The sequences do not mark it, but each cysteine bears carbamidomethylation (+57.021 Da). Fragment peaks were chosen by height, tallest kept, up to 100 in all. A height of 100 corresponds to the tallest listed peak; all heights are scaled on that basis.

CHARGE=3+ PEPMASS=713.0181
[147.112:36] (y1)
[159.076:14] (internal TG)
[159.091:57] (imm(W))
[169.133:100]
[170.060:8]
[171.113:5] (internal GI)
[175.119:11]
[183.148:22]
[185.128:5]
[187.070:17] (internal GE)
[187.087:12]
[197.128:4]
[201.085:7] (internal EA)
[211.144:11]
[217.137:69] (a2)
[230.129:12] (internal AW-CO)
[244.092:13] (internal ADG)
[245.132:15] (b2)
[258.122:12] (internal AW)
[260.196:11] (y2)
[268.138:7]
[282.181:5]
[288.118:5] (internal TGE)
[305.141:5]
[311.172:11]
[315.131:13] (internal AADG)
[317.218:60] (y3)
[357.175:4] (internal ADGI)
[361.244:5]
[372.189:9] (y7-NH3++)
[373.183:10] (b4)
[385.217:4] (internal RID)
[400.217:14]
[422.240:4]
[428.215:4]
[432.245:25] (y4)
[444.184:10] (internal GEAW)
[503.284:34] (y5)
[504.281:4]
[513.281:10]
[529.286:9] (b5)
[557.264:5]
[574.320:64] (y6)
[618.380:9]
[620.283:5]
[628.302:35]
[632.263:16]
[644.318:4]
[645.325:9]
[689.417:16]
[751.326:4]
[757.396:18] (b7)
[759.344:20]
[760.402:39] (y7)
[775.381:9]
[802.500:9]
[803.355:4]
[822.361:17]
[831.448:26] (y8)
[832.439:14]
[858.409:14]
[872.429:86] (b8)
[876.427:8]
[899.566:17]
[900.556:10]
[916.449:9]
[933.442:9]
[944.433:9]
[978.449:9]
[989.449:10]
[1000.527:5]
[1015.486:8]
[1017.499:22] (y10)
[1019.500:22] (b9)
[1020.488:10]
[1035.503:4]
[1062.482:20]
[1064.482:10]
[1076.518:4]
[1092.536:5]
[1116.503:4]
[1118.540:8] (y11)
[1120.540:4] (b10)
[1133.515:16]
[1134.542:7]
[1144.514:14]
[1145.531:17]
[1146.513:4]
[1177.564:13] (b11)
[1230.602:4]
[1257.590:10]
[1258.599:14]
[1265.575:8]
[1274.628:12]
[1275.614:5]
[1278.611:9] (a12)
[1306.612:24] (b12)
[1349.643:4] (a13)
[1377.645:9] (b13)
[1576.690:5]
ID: IMAGRIDDFTGEAWAADGIK, very high, 99%
Mods: none; Formula: C94H145N25O30S; Calculated mass: 2136.0310 Da; Precursor error: +0.7 ppm; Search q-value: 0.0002; Protein match: Energy-dependent translational throttle protein EttA (ettA, A0A1I7NWI9); Observed mass: 2136.032 Da

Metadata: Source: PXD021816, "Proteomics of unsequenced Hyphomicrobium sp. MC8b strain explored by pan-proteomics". organism=Hyphomicrobium sp. MC8b. The sample: strain: MC8b; material: cells; medium: mineral minimal medium; time: exponential phase; genome: PRJEB40967. Proteolysis: trypsin. Instrument | Q Exactive HF.